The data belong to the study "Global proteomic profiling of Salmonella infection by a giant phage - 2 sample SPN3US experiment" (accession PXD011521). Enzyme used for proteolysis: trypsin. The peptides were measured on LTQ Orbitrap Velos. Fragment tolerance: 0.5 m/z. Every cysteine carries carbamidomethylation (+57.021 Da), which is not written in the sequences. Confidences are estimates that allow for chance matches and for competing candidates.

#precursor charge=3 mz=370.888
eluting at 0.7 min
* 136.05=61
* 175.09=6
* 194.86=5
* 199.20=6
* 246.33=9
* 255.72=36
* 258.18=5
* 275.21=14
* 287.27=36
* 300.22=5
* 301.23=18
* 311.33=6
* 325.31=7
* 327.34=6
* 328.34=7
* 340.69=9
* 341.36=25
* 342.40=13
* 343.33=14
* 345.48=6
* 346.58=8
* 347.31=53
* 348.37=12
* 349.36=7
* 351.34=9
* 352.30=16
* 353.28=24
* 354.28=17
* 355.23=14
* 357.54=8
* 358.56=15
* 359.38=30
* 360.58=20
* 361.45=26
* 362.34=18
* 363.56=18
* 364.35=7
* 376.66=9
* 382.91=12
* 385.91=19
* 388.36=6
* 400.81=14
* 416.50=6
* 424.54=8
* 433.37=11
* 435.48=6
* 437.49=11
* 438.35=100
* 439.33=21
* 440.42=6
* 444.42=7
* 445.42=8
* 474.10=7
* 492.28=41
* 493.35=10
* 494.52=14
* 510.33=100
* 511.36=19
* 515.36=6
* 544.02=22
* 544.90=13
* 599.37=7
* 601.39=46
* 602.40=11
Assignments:
136.05 → Y immonium
246.33 → y_2
255.72 → y_4++
301.23 → b_5++
341.36 → b_3
347.31 → y_3
382.91 → b_6++
385.91 → y_6++
433.37 → b_7++
435.48 → y_7++
438.35 → b_4
439.33 → b_4 13C
492.28 → y_8++
510.33 → y_4
511.36 → y_4 13C
601.39 → b_5
602.40 → b_5 13C
Suggested sequence: KLVPYYTVK
How sure: 0.99
Molecular formula: C55H87N11O13
Calculated mass: 1109.6485 Da
Explained intensity: 52%
Backbone bonds with an ion: 7 of 8
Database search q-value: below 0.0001
Order not fixed by the main ion series: V8-K9